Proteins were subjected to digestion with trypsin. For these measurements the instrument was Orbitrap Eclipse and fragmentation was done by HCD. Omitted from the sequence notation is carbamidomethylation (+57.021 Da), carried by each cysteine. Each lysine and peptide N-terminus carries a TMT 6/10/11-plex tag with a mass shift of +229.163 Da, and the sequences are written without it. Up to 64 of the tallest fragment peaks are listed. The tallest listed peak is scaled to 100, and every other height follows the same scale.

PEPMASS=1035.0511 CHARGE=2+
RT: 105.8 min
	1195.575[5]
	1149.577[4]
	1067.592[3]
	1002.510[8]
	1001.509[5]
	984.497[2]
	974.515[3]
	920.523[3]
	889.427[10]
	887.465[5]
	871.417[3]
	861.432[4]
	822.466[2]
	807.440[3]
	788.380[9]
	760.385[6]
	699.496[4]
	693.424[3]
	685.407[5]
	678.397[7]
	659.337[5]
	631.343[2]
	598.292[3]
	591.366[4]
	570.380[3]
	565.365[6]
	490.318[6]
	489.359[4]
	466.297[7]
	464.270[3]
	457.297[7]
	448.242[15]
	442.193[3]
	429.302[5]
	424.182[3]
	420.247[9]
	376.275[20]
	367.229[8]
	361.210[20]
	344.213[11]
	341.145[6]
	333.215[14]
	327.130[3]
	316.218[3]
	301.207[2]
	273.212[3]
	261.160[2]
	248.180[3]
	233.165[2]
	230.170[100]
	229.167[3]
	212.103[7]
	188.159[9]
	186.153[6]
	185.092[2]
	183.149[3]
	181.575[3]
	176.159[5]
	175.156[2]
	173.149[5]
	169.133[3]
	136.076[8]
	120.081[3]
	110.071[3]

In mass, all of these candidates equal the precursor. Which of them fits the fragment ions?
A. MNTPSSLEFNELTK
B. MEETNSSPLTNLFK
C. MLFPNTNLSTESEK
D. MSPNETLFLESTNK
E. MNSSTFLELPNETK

MSPNETLFLESTNK (D).

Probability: 99%
Identified fragments: 230.17: cleaved tag, 376.28: y1, 361.21: b1, 448.24: b2, 333.22: a1, 889.43: b6, 420.25: a2, 788.38: b5, 1002.51: b7, 678.40: y4, 341.15: int(PNE), 760.39: a5, 490.32: y2, 659.34: b4, 861.43: a6, 1149.58: b8, 591.37: y3, 974.52: a7, 1067.59: y7, 120.08: F immonium, 920.52: y6, 442.19: int(PNET), 871.42: b6-H2O, 807.44: y5, 631.34: a4, 984.50: b7-H2O
Another precursor seems to contribute: NILDSDNYSPIPVTSEETYKK, 3+, precursor 1034.23. Ions: 457.30: b2, 570.38: b3, 685.41: b4, 887.47: b6, 1001.51: b7